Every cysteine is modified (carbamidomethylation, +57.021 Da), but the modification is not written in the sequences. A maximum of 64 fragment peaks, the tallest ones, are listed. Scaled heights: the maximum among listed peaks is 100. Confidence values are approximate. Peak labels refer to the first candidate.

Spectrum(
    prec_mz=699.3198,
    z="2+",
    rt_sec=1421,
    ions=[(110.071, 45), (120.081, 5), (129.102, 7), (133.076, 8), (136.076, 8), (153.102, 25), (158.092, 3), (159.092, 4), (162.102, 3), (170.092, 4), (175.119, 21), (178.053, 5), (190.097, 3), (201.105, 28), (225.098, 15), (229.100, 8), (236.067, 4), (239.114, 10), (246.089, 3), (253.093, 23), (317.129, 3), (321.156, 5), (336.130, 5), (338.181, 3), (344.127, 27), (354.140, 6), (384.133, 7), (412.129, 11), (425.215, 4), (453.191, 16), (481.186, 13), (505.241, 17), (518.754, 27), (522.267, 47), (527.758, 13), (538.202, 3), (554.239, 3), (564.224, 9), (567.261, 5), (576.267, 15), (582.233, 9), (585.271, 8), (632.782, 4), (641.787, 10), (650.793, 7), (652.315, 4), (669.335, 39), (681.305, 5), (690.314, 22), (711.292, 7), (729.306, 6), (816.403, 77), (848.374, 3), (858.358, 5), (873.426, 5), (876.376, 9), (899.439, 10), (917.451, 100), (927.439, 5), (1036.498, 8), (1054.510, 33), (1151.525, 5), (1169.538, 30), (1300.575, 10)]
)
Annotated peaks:
y7	917.451
y6	816.403
y4	522.267
imm(H)	110.071
y5	669.335
y8	1054.510
y9	1169.538
a2	201.105
b3	344.127
y8-H2O²⁺	518.754
int(DH)	253.093
p-H2O²⁺	690.314
y1	175.119
y4-NH3	505.241
a4	453.191
int(DH-CO)	225.098
y9-H2O²⁺	576.267
b4	481.186
y8²⁺	527.758
int(HT)	239.114
y7-H2O	899.439
y10-H2O²⁺	641.787
y10	1300.575
b5-H2O	564.224
b5	582.233
b7	876.376
imm(Y)	136.076
y9²⁺	585.271
b2	229.100
y8-H2O	1036.498
y10²⁺	650.793
b6-H2O	711.292
int(MDH)	384.133
int(DHT)	354.140
b6	729.306
imm(F)	120.081
y2-NH3	321.156
int(DHT-H2O)	336.130
b7-H2O	858.358
y9-H2O	1151.525
y3	425.215
y2	338.181
y1-NH3	158.092
a5	554.239
a7	848.374
Possible peptides:
1. PMDHTFFPSYR (confidence 0.99)
Chemical formula: C65H88N16O17S
Mass error: +1.2 ppm
Bond coverage: 10 of 10
Neutral mass: 1396.625 Da
Termini: one end was not made by the enzyme
Order taken from the database: none

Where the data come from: The peptides result from digestion with trypsin. Note that the instrument was Orbitrap Exploris 480.